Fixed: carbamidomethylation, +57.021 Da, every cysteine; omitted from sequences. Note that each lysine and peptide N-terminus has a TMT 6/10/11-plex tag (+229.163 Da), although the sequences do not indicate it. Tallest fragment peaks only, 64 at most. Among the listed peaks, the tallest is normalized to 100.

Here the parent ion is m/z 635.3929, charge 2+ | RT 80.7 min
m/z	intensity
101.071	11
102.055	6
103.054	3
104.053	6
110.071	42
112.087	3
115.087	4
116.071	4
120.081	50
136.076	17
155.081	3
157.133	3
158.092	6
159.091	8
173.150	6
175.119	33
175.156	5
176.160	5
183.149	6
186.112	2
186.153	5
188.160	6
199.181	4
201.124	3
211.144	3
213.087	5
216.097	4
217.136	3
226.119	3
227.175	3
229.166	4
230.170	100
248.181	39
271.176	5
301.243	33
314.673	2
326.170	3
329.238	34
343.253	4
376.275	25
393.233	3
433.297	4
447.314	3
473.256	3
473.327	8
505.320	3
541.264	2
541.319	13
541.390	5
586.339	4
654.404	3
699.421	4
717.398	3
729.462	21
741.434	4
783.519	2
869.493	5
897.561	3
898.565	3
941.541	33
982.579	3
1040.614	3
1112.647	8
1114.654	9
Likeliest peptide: VPDLSQLLR - firm
Error: +4.5 ppm
Share of listed intensity explained: 47%
Bonds covered: 7 of 8
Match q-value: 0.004
Protein match: SOWAHA-C winged helix-turn-helix domain-containing protein (LOC100704217, I3KIB9)
Organism: Oreochromis niloticus
Neutral mass: 1268.771 Da
Ions assigned: 175.119 [y1]; 729.462 [y6]; 941.541 [y8]; 329.238 [b1]; 541.319 [b3]; 654.404 [b4]; 741.434 [b5]; 869.493 [b6]; 982.579 [b7]; 158.092 [y1-NH3]; 271.176 [y2-NH3]; 301.243 [a1]; 326.170 [int(PDL)]; 541.264 [int(PDLSQ)]; 101.071 [imm(Q)]; 112.087 [imm(R-NH3)]; 230.170 [whole tag]

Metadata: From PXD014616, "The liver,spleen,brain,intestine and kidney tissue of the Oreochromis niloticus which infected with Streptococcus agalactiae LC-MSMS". The origin of the sample is Oreochromis niloticus niloticus. Experimental condition: fraction: 10. The protein sample was treated with trypsin for digestion. Setup: Q Exactive, HCD.